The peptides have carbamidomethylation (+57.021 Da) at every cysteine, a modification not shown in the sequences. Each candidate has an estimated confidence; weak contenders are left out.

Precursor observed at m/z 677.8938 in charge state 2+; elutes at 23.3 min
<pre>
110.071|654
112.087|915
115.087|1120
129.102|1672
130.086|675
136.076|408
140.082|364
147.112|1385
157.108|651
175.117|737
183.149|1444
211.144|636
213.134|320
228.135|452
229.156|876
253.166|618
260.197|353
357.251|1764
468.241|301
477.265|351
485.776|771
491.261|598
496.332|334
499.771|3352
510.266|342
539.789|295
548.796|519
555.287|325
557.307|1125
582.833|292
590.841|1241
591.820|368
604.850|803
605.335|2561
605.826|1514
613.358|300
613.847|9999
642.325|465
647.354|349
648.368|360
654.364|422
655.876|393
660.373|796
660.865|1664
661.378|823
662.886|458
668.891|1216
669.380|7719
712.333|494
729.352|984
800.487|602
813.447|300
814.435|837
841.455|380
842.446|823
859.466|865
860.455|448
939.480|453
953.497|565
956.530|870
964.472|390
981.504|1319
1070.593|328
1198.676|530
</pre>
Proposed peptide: RTD[-18.0106]SLSSLRPIK, 0.45; alternatively RT[-18.0106]DSLSSLRPIK, 0.25; alternatively RTDS[-18.0106]LSSLRPIK, 0.15
Same sequence; the site is what is uncertain.
From protein: Beta-crystallin B2 (Crybb2, P62696) | Residues: 90-101 | Neutral mass: 1353.773 Da
Fragment matches (best match):
<pre>
110.071|654 unknown
112.087|915 imm. R-NH3
115.087|1120 unknown
129.102|1672 y1-H2O
130.086|675 y1-NH3
136.076|408 unknown
140.082|364 unknown
147.112|1385 y1
157.108|651 unknown
175.117|737 unknown
183.149|1444 unknown
211.144|636 unknown
213.134|320 unknown
228.135|452 unknown
229.156|876 unknown
253.166|618 unknown
260.197|353 y2
357.251|1764 y3
468.241|301 unknown
477.265|351 unknown
485.776|771 unknown
491.261|598 b9-NH3²⁺
496.332|334 y4-NH3
499.771|3352 b9²⁺
510.266|342 unknown
539.789|295 b10-NH3²⁺
548.796|519 unknown
555.287|325 b5
557.307|1125 unknown
582.833|292 unknown
590.841|1241 y11-H2O²⁺
591.820|368 unknown
604.850|803 b11²⁺
605.335|2561 unknown
605.826|1514 unknown
613.358|300 unknown
613.847|9999 unknown
642.325|465 b6
647.354|349 unknown
648.368|360 unknown
654.364|422 unknown
655.876|393 unknown
660.373|796 unknown
660.865|1664 unknown
661.378|823 unknown
662.886|458 unknown
668.891|1216 p-H2O²⁺
669.380|7719 p-NH3²⁺
712.333|494 b7-NH3
729.352|984 b7
800.487|602 y7
813.447|300 unknown
814.435|837 a8
841.455|380 unknown
842.446|823 b8
859.466|865 unknown
860.455|448 unknown
939.480|453 unknown
953.497|565 unknown
956.530|870 unknown
964.472|390 unknown
981.504|1319 b9-NH3
1070.593|328 unknown
1198.676|530 y11
</pre>

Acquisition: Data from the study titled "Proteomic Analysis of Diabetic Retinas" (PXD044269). The sample is from Mus musculus. The study asks how diabetes changes the retinal proteome and O-glycoproteome in mice. Retinas from streptozotocin-induced diabetic and vehicle-treated control mice were taken 12 weeks after injection and analysed by global GeLC-MS/MS proteomics, with a separate O-glycan enriched workflow. Conditions of this sample: strain: C57BL/6J; material: retina; extract: global proteome (no glycan enrichment). Enzyme used for proteolysis: trypsin. The experiment used LTQ Orbitrap Velos as its mass spectrometer.